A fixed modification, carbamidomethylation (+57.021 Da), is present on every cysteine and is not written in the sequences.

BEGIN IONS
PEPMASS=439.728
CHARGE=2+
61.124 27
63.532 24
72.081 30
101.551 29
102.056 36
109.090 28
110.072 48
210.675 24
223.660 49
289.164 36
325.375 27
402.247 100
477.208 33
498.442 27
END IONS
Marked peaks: 289.164: y2+ | 402.247: y3+ | 477.208: b4+ | 72.081: imm(V) | 102.056: imm(E) | 110.072: imm(H)
Plausible peptides: {"[Gln->pyro-Glu]-QVEHLNR": "85%", "something else": "15%"}
Molecular formula: C37H59N13O12
Share of listed intensity explained: 55%
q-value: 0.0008
Protein's organism: Sordaria macrospora

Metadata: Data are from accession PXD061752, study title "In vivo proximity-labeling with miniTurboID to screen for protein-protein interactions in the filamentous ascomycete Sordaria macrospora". Source species: Sordaria macrospora. Experimental condition: material: mycelium, biotin affinity-enriched proteins; medium: Biomalt maize medium. For digestion, trypsin was used. Run on Q Exactive HF. These are deconvoluted peaks, so an ion of higher charge, the precursor included, can appear at its 1+ m/z.